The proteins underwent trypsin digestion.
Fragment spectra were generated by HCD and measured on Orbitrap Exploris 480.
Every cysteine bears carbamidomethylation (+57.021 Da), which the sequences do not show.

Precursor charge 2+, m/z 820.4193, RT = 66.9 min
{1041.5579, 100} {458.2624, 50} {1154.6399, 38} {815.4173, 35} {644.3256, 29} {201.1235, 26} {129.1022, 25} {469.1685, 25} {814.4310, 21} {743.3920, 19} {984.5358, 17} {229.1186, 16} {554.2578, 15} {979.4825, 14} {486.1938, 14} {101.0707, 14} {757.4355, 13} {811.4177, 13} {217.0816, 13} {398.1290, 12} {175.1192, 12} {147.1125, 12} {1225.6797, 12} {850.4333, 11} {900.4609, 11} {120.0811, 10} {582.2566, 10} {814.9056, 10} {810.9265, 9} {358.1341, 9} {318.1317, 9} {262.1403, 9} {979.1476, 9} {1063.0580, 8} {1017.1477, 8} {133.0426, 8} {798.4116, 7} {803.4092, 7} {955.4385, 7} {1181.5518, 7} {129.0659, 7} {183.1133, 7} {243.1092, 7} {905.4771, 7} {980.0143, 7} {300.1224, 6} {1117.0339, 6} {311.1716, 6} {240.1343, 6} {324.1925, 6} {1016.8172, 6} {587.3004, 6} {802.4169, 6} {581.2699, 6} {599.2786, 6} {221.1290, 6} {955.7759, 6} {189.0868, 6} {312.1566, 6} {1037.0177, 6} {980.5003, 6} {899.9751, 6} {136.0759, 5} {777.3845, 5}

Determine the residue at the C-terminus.
Lysine, written K.

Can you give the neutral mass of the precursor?
Multiplying (m/z − 1.00728) by 2 gives a neutral mass of 1638.824 Da.

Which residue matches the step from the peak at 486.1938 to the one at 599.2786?
The residue matching the gap of 113.0848 is leucine or isoleucine (L/I), residue mass 113.0841.

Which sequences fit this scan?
{"GADGNAIGGLAVGEPVDK": "99%"}

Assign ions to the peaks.
  101.0707 a2
  129.0659 b2
  129.1022 y1-H2O
  147.1125 y1
  243.1092 internal GNA
  262.1403 y2
  312.1566 internal PVD
  358.1341 internal ADGN
  398.1290 b5-NH3
  458.2624 y4
  469.1685 b6-NH3
  486.1938 b6
  581.2699 b7-H2O
  582.2566 b7-NH3
  587.3004 y5
  599.2786 b7
  644.3256 y6
  743.3920 y7
  811.4177 parent-H2O^2
  814.4310 y8
  979.4825 b12-NH3
  984.5358 y10
  1041.5579 y11
  1154.6399 y12
  1225.6797 y13

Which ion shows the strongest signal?
m/z 1041.5579 corresponds to y11, i.e. the last 11 residues (GGLAVGEPVDK), charge 1+.

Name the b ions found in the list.
b2, b6 and b7.